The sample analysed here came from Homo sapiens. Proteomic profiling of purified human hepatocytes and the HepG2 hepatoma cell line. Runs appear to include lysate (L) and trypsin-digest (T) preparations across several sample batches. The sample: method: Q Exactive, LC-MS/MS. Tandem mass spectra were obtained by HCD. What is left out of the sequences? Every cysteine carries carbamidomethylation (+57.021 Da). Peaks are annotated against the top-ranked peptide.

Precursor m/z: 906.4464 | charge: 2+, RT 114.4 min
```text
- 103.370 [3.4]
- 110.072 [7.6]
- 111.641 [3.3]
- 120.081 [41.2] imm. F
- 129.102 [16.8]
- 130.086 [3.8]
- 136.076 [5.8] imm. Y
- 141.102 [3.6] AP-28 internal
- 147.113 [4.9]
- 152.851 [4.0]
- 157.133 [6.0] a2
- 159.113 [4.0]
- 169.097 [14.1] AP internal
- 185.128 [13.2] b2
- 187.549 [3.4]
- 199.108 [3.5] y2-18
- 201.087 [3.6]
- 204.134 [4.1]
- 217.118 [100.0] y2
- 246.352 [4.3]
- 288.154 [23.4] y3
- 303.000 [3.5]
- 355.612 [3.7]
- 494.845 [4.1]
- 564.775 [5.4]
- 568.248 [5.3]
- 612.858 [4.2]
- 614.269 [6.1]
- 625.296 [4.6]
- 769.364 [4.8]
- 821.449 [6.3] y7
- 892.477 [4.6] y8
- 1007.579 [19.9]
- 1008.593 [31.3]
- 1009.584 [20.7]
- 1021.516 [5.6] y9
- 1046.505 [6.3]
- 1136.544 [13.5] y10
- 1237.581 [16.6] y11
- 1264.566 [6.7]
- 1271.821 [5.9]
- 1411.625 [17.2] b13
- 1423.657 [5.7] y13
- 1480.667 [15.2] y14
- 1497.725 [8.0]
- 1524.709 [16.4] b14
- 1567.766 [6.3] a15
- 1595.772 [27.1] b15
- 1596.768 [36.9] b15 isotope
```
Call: IAFGGETDEATRYIAPT
Confidence: confident, 99%
Calculated mass: 1810.8737 Da
Error: +2.5 ppm
Source protein: Aldehyde dehydrogenase family 3 member A2 (ALDH3A2, P51648)
Location: 300-316
Neutral mass: 1810.878 Da